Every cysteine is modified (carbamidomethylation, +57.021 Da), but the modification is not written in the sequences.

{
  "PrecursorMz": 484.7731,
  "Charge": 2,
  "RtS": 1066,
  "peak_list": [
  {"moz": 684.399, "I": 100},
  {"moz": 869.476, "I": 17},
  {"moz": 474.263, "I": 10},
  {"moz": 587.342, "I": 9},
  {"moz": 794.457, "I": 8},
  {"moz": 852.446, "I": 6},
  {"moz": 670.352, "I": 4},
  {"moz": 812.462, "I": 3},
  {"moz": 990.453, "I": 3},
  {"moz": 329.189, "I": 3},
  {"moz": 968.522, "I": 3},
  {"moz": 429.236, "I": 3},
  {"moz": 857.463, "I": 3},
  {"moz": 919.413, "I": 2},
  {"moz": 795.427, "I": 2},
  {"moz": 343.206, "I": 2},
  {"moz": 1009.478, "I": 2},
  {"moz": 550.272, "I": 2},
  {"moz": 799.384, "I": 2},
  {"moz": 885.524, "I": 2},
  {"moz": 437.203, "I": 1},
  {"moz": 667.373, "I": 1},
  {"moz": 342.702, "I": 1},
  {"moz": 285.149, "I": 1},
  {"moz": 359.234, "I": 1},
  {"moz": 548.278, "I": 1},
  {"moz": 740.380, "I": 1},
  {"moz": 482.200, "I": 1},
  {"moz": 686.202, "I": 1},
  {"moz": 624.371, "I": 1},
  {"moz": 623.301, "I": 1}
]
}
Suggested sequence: VGQPIDIAR 99%
Molecular formula: C42H73N13O13
Matched intensity: 77%
Cleavages seen: 6 of 8
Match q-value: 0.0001
Protein match: Uncharacterized protein (PDIGIT_LOCUS11645, A0A9W4UPB7)
Position in protein: 234-242
Species: Periconia digitata
What each peak is: 285.149 b3 | 342.702 y6++ | 359.234 y3 | 474.263 y4 | 587.342 y5 | 667.373 y6-NH3 | 684.399 y6 | 795.427 y7-NH3 | 812.462 y7 | 852.446 y8-NH3 | 869.476 y8

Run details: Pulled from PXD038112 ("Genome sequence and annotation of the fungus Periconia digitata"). Sample organism: Periconia digitata. Recorded for this sample: strain: Y3 (CNCM I-4278); material: mycelium. Digestion: trypsin. Run on timsTOF Pro.